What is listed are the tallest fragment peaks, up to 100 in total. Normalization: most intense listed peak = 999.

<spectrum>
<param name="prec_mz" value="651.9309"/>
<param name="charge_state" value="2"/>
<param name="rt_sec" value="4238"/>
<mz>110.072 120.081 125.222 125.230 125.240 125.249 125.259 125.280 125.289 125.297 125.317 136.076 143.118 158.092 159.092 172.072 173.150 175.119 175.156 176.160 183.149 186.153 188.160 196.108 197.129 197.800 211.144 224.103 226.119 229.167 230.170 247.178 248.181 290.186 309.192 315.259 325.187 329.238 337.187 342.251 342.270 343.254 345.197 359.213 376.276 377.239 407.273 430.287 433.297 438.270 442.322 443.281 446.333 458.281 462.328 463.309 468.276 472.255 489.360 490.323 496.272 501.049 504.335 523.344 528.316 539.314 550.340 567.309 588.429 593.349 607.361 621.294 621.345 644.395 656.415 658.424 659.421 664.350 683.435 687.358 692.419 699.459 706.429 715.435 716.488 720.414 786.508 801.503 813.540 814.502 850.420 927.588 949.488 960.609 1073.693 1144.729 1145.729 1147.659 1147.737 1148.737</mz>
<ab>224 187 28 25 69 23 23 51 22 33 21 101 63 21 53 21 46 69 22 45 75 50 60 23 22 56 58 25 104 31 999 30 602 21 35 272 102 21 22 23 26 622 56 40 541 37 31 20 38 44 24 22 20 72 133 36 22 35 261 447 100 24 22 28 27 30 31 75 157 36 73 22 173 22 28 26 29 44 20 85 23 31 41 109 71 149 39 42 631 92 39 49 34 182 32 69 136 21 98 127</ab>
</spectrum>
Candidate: [+229.1629]-LFPQVIK[+229.1629] [high]
PTMs: a TMT 6/10/11-plex tag on the N-terminus and a TMT 6/10/11-plex tag on K7
Formula: C58[13C]8H109N11[15N]2O13
Mass error: -0.3 ppm
Intensity explained: 55%
Cleavages seen: 6 of 6
From protein: Fructose-bisphosphate aldolase (aldob, A0A8C5BGC0)
Position in protein: 161-167
Protein's organism: Gadus morhua
Order taken from the database: none
Ion assignments: 230.170 -> intact tag, 813.540 -> y5, 343.254 -> b1, 376.276 -> y1, 490.323 -> b2, 315.259 -> a1, 489.360 -> y2, 120.081 -> imm(F), 960.609 -> y6, 588.429 -> y3, 462.328 -> a2, 715.435 -> b4, 226.119 -> internal PQ, 325.187 -> internal PQV, 814.502 -> b5, 716.488 -> y4, 927.588 -> b6, 438.270 -> internal PQVI, 786.508 -> a5, 472.255 -> internal FPQV, 407.273 -> y5^2, 699.459 -> y4-NH3

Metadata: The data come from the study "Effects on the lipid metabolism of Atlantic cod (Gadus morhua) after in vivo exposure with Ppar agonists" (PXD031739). The sample derives from Gadus morhua. Liver lysed in urea, trypsin digested, TMT 10-plex labelled, high-pH reversed-phase fractionated into 8 fractions, 2-hour nano-LC gradient, Q Exactive HF. The proteins underwent trypsin digestion. For these spectra the fragmentation method was HCD.